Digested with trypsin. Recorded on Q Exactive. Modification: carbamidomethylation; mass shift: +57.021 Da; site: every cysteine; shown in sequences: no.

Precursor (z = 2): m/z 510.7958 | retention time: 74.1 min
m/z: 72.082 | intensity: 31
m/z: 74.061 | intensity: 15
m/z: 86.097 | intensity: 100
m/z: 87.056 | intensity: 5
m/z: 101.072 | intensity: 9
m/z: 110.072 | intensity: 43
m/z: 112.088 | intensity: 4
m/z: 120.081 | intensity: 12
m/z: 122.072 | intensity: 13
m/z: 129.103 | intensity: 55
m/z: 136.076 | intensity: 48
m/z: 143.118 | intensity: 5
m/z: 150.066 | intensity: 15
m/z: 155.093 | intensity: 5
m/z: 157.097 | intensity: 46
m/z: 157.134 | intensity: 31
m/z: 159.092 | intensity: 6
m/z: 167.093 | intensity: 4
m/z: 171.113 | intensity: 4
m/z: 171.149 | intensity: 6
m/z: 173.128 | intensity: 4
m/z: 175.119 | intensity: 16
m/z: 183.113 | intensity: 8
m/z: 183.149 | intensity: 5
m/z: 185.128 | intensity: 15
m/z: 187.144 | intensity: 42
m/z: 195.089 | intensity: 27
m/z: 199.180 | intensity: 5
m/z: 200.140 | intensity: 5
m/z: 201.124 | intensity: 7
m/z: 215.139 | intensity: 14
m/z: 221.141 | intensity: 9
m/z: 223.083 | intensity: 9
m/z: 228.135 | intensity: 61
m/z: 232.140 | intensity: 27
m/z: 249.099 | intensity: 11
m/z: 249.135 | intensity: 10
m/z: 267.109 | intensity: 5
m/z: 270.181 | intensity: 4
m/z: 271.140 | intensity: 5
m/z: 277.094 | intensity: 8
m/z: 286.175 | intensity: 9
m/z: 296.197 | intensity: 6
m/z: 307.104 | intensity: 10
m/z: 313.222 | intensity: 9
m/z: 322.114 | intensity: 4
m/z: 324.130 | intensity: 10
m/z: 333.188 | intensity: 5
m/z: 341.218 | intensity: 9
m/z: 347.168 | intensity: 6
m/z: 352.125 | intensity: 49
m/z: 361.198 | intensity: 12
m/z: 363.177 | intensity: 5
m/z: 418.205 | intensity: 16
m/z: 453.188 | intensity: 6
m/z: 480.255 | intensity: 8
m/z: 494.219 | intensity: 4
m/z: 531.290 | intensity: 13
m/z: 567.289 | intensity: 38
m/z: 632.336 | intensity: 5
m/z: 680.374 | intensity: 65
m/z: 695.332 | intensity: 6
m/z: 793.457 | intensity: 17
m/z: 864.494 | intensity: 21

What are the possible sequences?
* GVAILSFGTR (prob. 99%)

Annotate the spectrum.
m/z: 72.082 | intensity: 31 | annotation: imm(V)
m/z: 74.061 | intensity: 15 | annotation: imm(T)
m/z: 86.097 | intensity: 100 | annotation: imm(L/I)
m/z: 87.056 | intensity: 5 | annotation: none
m/z: 101.072 | intensity: 9 | annotation: none
m/z: 110.072 | intensity: 43 | annotation: none
m/z: 112.088 | intensity: 4 | annotation: imm(R-NH3)
m/z: 120.081 | intensity: 12 | annotation: imm(F)
m/z: 122.072 | intensity: 13 | annotation: none
m/z: 129.103 | intensity: 55 | annotation: a(2)
m/z: 136.076 | intensity: 48 | annotation: none
m/z: 143.118 | intensity: 5 | annotation: internal VA-CO
m/z: 150.066 | intensity: 15 | annotation: none
m/z: 155.093 | intensity: 5 | annotation: none
m/z: 157.097 | intensity: 46 | annotation: b(2)
m/z: 157.134 | intensity: 31 | annotation: internal AI-CO
m/z: 159.092 | intensity: 6 | annotation: none
m/z: 167.093 | intensity: 4 | annotation: none
m/z: 171.113 | intensity: 4 | annotation: internal VA
m/z: 171.149 | intensity: 6 | annotation: none
m/z: 173.128 | intensity: 4 | annotation: internal LS-CO
m/z: 175.119 | intensity: 16 | annotation: y(1)
m/z: 183.113 | intensity: 8 | annotation: internal LS-H2O
m/z: 183.149 | intensity: 5 | annotation: none
m/z: 185.128 | intensity: 15 | annotation: internal AI
m/z: 187.144 | intensity: 42 | annotation: none
m/z: 195.089 | intensity: 27 | annotation: none
m/z: 199.180 | intensity: 5 | annotation: none
m/z: 200.140 | intensity: 5 | annotation: a(3)
m/z: 201.124 | intensity: 7 | annotation: internal LS
m/z: 215.139 | intensity: 14 | annotation: none
m/z: 221.141 | intensity: 9 | annotation: none
m/z: 223.083 | intensity: 9 | annotation: none
m/z: 228.135 | intensity: 61 | annotation: b(3)
m/z: 232.140 | intensity: 27 | annotation: none
m/z: 249.099 | intensity: 11 | annotation: none
m/z: 249.135 | intensity: 10 | annotation: none
m/z: 267.109 | intensity: 5 | annotation: none
m/z: 270.181 | intensity: 4 | annotation: none
m/z: 271.140 | intensity: 5 | annotation: none
m/z: 277.094 | intensity: 8 | annotation: none
m/z: 286.175 | intensity: 9 | annotation: none
m/z: 296.197 | intensity: 6 | annotation: none
m/z: 307.104 | intensity: 10 | annotation: none
m/z: 313.222 | intensity: 9 | annotation: a(4)
m/z: 322.114 | intensity: 4 | annotation: none
m/z: 324.130 | intensity: 10 | annotation: none
m/z: 333.188 | intensity: 5 | annotation: y(3)
m/z: 341.218 | intensity: 9 | annotation: b(4)
m/z: 347.168 | intensity: 6 | annotation: none
m/z: 352.125 | intensity: 49 | annotation: none
m/z: 361.198 | intensity: 12 | annotation: none
m/z: 363.177 | intensity: 5 | annotation: none
m/z: 418.205 | intensity: 16 | annotation: none
m/z: 453.188 | intensity: 6 | annotation: none
m/z: 480.255 | intensity: 8 | annotation: y(4)
m/z: 494.219 | intensity: 4 | annotation: none
m/z: 531.290 | intensity: 13 | annotation: none
m/z: 567.289 | intensity: 38 | annotation: y(5)
m/z: 632.336 | intensity: 5 | annotation: none
m/z: 680.374 | intensity: 65 | annotation: y(6)
m/z: 695.332 | intensity: 6 | annotation: none
m/z: 793.457 | intensity: 17 | annotation: y(7)
m/z: 864.494 | intensity: 21 | annotation: y(8)
Another precursor seems to contribute: TIALYGDYTLADGR/3 at m/z 510.26, with b(2) 215.139, y(2) 232.140, b(3) 286.175, y(3) 347.168, y(4) 418.205, y(5) 531.290, y(6) 632.336